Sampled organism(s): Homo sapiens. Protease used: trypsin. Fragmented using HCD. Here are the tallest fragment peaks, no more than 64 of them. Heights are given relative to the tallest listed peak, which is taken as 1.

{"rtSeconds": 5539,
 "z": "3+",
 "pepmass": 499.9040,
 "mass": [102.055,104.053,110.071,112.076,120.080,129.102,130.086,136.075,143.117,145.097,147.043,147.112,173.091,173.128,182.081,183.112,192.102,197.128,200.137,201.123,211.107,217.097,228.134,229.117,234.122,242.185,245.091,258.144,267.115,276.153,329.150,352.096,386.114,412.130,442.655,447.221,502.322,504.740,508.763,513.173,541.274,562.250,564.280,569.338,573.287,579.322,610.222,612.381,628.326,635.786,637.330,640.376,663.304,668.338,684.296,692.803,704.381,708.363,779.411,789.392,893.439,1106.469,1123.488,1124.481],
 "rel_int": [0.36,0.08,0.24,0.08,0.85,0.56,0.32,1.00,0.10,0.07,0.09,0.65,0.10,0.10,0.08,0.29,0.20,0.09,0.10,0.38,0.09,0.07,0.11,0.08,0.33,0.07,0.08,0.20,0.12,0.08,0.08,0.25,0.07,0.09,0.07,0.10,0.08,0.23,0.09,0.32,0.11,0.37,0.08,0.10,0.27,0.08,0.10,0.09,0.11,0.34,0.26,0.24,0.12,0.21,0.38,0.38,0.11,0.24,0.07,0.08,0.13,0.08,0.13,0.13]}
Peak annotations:
147.11: y1 +K
276.15: y2 +Q(deam)
579.32: y4 +FR
708.36: y5 +E
779.41: y6 +A
893.44: y7 +N
447.22: y7++
504.74: y8++ +D
1123.49: y9 +D
562.25: y9++
635.79: y10++ +F
692.80: y11++ +N
228.13: b2 +IN
129.10: y1-H2O
130.09: y1-NH3
258.14: y2-H2O
1106.47: y9-NH3
684.30: y11-NH3++
211.11: b2-NH3
200.14: a2
102.06: imm E
120.08: imm F
Interpretation: INFDDNAEFRQ(deam)K
Confidence: 0.99
Modifications: deamidation on Q11 | Elemental formula: C65H96N18O23 | Monoisotopic mass: 1496.6896 Da | Precursor mass error: +0.4 ppm | Explained intensity: 47% | Bonds covered: 10 of 11 | Species: Homo sapiens